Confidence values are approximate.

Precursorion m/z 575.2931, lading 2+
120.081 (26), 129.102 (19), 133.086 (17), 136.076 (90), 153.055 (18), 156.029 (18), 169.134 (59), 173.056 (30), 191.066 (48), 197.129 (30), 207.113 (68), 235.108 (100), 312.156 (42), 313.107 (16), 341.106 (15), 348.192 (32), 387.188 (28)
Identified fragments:
191.066 y2
387.188 y4
235.108 b2
348.192 b3
173.056 y2-H2O
207.113 a2
169.134 internal PV-CO
197.129 internal PV
312.156 internal PVD
136.076 Y immonium
Peptide: AYLISNTPVDG
Estimated confidence: 85%
Modified residues: none
Formula: C51H80N12O18
Precursor mass error: +0.3 ppm
Explained intensity: 80%
Species: Rattus norvegicus
Precursor neutral mass: 1148.572 Da
Peptide ends: one end was not made by the enzyme

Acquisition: The sample was obtained from Rattus norvegicus. Experimental condition: method: nanoLC-MS/MS, data-dependent acquisition, label-free. The protein sample was treated with trypsin for digestion.